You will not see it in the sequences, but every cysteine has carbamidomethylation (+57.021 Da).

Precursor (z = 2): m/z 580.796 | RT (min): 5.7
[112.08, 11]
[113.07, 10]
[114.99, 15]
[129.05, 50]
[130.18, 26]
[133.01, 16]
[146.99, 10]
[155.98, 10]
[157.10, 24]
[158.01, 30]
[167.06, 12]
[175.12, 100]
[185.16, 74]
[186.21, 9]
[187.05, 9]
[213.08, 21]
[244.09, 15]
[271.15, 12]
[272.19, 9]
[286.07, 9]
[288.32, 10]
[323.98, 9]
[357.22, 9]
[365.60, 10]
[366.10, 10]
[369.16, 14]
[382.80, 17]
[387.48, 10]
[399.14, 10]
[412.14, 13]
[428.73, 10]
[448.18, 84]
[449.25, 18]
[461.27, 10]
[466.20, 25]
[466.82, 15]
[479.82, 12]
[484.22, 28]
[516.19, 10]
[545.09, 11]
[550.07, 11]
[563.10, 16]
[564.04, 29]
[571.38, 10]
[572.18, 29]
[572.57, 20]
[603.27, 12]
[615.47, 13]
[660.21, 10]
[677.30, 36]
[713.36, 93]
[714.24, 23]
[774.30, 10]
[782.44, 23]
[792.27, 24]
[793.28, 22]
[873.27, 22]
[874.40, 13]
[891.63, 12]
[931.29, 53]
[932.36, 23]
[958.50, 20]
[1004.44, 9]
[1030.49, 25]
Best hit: LVRDNDCLR [high]
PTMs: only the fixed ones | Formula: C46H81N17O16S | Theoretical neutral mass: 1159.5768 Da | Matched intensity: 49% | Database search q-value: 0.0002 | Protein match: Coilin (COIL, P38432) | Neutral mass: 1159.577 Da
Peaks accounted for:
y1	175.12
y3	448.18
y4	563.10
y5	677.30
y6	792.27
b2	213.08
b3	369.16
b4	484.22
b6	713.36
b7	873.27
y1-18	157.10
y1-17	158.01
y2-17	271.15
y5-17	660.21
y6-18	774.30
b4-18	466.20
a2	185.16
y3 iso1	449.25
b6 iso1	714.24
b7 iso1	874.40

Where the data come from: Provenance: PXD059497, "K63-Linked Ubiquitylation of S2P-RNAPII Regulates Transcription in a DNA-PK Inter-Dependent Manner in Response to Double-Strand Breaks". The sample analysed here came from Homo sapiens. Conditions of this sample: strain: U2OS; material: cell lysate immunoprecipitate; treatment: untreated control; antibody: control IgG; extract: immunoprecipitation, on-bead digestion. Digested with trypsin. These are HCD spectra acquired on Orbitrap Fusion Lumos. Fragment masses are of low resolution, good to about 0.5 m/z.